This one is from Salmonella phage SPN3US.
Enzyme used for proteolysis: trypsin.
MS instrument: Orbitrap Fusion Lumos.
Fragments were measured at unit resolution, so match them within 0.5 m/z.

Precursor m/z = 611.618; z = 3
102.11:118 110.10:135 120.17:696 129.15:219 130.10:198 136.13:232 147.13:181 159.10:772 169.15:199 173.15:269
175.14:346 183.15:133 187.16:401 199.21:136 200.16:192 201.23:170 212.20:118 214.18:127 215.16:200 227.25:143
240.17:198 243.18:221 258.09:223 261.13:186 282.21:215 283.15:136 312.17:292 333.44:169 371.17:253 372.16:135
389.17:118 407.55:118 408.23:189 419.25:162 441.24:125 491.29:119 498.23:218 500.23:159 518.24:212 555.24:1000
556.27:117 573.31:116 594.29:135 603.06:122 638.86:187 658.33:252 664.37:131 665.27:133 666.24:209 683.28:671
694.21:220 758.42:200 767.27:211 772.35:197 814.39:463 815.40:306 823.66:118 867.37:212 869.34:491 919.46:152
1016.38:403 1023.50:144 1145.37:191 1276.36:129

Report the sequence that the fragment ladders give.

The precursor appears at m/z 611.618 with charge 3+; its neutral mass is 1831.832 Da.

Here is the y series, read from the C-terminus and starting from water plus a proton (19.018):
y1 175.14: +156.12 = R
y2 312.17: +137.03 = H
y3 441.24: +129.07 = E
y4 498.23: +56.99 = G
y5 555.24: +57.01 = G
y6 683.28: +128.04 = K/Q
y7 869.34: +186.06 = W
y8 1016.38: +147.04 = F
y9 1145.37: +128.99 = E
Interval from the last y ion to the full peptide (MH+): 687.47 = unidentified residues

What the steps support is {687.47}EFW(K/Q)GGEHR; they leave the rest open.

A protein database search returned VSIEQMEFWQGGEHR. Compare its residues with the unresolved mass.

- VSIEQM: calculated 687.326, observed 687.47
Whole peptide: calculated 1831.831 Da, measured 1831.832.

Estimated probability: 99%
Annotation: 175.14 y1 +R, 312.17 y2 +H, 441.24 y3 +E, 498.23 y4 +G, 555.24 y5 +G, 683.28 y6 +Q, 869.34 y7 +W, 1016.38 y8 +F, 1145.37 y9 +E, 573.31 y9++, 638.86 y10++ +M, 767.27 y12++ +EQ, 867.37 y14++ +SI, 187.16 b2 +VS, 665.27 y6-H2O, 666.24 y6-NH3, 758.42 y12-H2O++, 169.15 b2-H2O, 282.21 b3-H2O, 110.10 immonium H, 120.17 immonium F, 159.10 immonium W, 556.27 y5 isotope